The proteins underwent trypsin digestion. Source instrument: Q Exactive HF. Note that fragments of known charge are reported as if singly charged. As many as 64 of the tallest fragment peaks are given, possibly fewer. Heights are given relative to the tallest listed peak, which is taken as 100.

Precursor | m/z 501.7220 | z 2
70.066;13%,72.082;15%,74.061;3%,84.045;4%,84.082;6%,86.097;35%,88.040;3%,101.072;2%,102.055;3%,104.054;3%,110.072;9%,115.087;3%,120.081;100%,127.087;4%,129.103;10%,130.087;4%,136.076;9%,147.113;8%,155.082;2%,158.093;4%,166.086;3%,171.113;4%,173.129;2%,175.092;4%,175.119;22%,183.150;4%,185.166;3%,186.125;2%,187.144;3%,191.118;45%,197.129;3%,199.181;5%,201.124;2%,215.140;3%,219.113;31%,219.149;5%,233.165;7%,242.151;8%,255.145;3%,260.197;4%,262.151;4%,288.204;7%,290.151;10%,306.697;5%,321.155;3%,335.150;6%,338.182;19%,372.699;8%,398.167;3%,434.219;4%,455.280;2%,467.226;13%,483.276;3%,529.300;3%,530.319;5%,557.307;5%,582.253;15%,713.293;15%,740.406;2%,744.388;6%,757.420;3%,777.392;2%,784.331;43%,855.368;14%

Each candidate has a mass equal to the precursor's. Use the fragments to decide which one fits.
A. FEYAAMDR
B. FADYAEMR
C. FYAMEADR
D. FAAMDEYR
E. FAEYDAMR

Final answer: D, FAAMDEYR. Looking at matched b and y ions, we get 5 for A, 5 for B, 4 for C, 9 for D and 4 for E.

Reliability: 99%
Fragment ions: {"imm. E-H2O": 84.045, "imm. D": 88.040, "imm. E": 102.055, "imm. M": 104.054, "imm. F": 120.081, "imm. Y": 136.076, "y1-NH3": 158.093, "y1": 175.119, "a2": 191.118, "b2": 219.113, "b3": 290.151, "y2-NH3": 321.155, "y2": 338.182, "y3": 467.226, "y4": 582.253, "y5": 713.293, "y6": 784.331, "y7": 855.368}